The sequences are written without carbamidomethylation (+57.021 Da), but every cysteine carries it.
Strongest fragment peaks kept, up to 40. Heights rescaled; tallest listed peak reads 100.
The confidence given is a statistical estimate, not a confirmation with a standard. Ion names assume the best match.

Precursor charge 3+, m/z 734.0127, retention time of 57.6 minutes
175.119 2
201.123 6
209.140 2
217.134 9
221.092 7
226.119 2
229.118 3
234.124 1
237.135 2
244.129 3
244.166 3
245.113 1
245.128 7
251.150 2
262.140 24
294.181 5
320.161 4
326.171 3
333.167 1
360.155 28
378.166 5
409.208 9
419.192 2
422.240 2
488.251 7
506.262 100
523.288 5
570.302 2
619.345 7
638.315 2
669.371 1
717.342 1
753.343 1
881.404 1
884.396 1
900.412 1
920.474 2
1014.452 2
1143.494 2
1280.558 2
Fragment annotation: y2 +FK = 294.181 | y4 +GA = 422.240 | y5 +T = 523.288 | y6 +D = 638.315 | y7 +D = 753.343 | y8 +F = 900.412 | y9 +N = 1014.452 | y10 +E = 1143.494 | y11 +H = 1280.558 | y15²⁺ = 884.396 | b2 +YG = 221.092 | b3 +V = 320.161 | b5 +IH = 570.302 | b6 +V = 669.371 | b8 +NH = 920.474 | y5-NH3 = 506.262 | internal HV-CO = 209.140 | internal HV = 237.135 | internal IH = 251.150
Proposed peptide: YGVIHVNHHENFDDTGAFK
Certainty: 99%
Molecular formula: C99H138N28O30; Calculated monoisotopic mass: 2199.0134 Da; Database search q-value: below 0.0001; Residues the ladder does not order: Y1-G2, N7-H8, G16-A17, F18-K19

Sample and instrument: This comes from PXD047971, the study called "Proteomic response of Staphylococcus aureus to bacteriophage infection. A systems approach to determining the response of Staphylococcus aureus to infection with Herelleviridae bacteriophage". The specimen is from Staphylococcus aureus. The sample: strain: SA191REV (sequence type 239); material: cells; medium: LB. Digestion enzyme: trypsin. Recorded on Q Exactive HF.